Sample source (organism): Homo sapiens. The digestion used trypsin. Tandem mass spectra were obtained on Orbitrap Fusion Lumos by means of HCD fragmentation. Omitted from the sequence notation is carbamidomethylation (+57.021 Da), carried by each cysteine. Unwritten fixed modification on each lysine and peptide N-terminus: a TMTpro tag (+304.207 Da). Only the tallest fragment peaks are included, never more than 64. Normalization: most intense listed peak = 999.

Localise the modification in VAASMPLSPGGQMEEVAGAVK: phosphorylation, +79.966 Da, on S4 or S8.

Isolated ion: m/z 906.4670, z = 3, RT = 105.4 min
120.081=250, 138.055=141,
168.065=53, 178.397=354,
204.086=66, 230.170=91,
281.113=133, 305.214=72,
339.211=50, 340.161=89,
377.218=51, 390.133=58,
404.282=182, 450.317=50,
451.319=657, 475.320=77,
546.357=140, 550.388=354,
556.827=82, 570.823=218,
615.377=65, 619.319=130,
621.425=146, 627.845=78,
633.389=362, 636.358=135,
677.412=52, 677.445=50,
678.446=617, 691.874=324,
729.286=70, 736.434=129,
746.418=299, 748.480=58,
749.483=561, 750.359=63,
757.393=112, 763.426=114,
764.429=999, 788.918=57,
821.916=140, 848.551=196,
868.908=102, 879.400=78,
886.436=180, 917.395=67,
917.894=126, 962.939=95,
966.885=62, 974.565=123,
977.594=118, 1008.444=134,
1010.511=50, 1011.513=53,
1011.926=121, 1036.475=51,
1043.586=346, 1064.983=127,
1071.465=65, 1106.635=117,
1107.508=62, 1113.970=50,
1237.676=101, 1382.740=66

The site of modification is S8; the peptide is VAASMPLS[Phospho]PGGQMEEVAGAVK. It is S8, and not S4, that fits b4 at 633.389, b5 at 764.429 and b7 at 974.565.

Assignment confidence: confident, 99%
Marked peaks: 764.43 -> b5 | 451.32 -> y1 | 678.45 -> y4 | 749.48 -> y5 | 633.39 -> b4 | 550.39 -> y2 | 1043.59 -> b8-H3PO4 | 746.42 -> b5-H2O | 848.55 -> y6 | 404.28 -> b1 | 621.43 -> y3 | 546.36 -> b3 | 736.43 -> a5 | 974.57 -> b7 | 977.59 -> y7 | 1106.64 -> y8 | 1237.68 -> y9 | 340.16 -> internal PGGQ | 475.32 -> b2 | 305.21 -> tag ion | 1382.74 -> b12-H3PO4 | 615.38 -> b4-H2O | 390.13 -> internal MEE | 788.92 -> y13 2+